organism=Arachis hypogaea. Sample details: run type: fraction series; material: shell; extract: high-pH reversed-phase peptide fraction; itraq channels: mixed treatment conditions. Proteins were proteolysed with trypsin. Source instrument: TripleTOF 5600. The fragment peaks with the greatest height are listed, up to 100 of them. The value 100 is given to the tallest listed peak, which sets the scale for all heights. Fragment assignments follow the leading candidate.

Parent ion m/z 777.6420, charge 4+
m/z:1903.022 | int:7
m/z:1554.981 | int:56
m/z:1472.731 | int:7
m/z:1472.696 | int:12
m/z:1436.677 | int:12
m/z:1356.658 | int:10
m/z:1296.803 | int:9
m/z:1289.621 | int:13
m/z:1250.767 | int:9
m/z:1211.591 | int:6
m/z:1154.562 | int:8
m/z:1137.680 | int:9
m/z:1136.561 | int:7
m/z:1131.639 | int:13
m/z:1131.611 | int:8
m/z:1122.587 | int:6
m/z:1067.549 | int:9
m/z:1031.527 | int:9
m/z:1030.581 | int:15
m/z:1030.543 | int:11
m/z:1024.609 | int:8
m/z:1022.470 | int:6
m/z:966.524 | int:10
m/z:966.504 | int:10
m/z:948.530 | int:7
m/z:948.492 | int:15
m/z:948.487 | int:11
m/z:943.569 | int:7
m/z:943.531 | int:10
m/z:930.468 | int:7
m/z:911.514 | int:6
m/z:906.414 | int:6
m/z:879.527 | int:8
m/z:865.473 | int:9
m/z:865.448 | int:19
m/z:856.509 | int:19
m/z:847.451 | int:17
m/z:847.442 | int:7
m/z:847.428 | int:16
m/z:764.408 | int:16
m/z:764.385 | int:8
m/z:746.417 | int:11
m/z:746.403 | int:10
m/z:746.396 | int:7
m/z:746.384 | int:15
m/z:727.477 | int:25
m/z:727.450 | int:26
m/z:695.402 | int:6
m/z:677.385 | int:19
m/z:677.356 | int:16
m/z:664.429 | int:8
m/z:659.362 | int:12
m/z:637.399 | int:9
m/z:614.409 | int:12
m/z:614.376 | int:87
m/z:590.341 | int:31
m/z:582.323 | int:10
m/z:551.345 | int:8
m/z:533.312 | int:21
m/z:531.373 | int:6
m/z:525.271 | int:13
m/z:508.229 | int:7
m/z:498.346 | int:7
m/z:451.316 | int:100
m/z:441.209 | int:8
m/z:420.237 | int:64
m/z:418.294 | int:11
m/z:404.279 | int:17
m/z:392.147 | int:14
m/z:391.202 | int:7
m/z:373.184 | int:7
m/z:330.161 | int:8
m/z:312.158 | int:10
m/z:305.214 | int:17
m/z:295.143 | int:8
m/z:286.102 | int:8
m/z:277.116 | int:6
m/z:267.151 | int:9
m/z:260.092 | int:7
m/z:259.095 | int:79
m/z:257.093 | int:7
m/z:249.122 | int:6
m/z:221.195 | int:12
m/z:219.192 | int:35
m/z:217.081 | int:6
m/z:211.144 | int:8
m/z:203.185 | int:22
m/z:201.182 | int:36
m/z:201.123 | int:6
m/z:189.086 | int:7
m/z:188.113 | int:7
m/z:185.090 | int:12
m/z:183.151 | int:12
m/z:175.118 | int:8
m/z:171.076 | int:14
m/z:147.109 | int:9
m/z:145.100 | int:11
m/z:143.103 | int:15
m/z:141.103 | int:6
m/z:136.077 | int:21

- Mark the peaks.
  y(1) = 451.316; y(2) = 614.376; y(3) = 727.477; y(4) = 856.509; y(5) = 943.531; y(6) = 1030.581; y(7) = 1131.611; b(1) = 420.237; b(3) = 590.341; b(4) = 677.385; b(5) = 764.408; b(6) = 865.448; b(7) = 966.504; b(8) = 1067.549; b(9) = 1154.562; b(10) = 1211.591; b(12) = 1472.731; b(4)-18 = 659.362; b(5)-18 = 746.396; b(6)-18 = 847.442; b(7)-18 = 948.492; b(9)-18 = 1136.561; imm. Y = 136.077

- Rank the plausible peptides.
  (+304.21)-DLGSSTTTSGNFFEDLTSSELYK(+304.21)
Confidence: 0.99
Not ruled out: n/a

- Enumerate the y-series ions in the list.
  y1, y2, y3, y4, y5, y6 and y7.